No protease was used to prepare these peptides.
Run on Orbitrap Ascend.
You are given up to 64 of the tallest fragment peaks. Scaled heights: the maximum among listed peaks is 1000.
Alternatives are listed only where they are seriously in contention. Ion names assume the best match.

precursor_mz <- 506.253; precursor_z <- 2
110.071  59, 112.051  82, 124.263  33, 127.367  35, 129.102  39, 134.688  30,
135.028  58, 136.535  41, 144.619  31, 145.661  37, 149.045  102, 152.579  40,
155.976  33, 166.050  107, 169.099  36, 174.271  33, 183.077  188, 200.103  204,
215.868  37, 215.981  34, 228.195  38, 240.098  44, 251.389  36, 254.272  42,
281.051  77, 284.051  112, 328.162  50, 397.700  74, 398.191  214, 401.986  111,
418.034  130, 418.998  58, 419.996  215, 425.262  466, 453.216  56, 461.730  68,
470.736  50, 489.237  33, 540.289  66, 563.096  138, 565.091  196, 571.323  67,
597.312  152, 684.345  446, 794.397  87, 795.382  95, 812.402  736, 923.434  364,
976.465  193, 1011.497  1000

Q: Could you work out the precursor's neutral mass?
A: The expression (m/z − 1.00728) × 2 evaluates to 1010.491 Da.

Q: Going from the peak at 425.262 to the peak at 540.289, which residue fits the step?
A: The step is 115.027; aspartate (D) has residue mass 115.027 and matches it.

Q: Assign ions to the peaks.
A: 425.262 -> y3 +HRL, 540.289 -> y4 +D, 597.312 -> y5 +G, 684.345 -> y6 +S, 812.402 -> y7 +Q, 470.736 -> y8++ +Q, 200.103 -> b2 +AQ, 328.162 -> b3 +Q, 794.397 -> y7-H2O, 795.382 -> y7-NH3, 397.700 -> y7-H2O++, 398.191 -> y7-NH3++, 923.434 -> y8-NH3, 461.730 -> y8-H2O++, 183.077 -> b2-NH3, 1011.497 -> parent, 110.071 -> immonium H

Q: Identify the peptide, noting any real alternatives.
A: AQQSGDHRL
How sure: 0.99

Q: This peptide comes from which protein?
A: Nuclear pore complex protein Nup98-Nup96 (NUP98, P52948), residues 1350 to 1358.

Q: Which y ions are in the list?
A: y3, y4, y5, y6, y7 and y8.

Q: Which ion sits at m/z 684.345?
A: The identity of the m/z 684.345 peak is y6: the last 6 residues (SGDHRL), charge 1+.

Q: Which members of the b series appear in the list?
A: b2 and b3.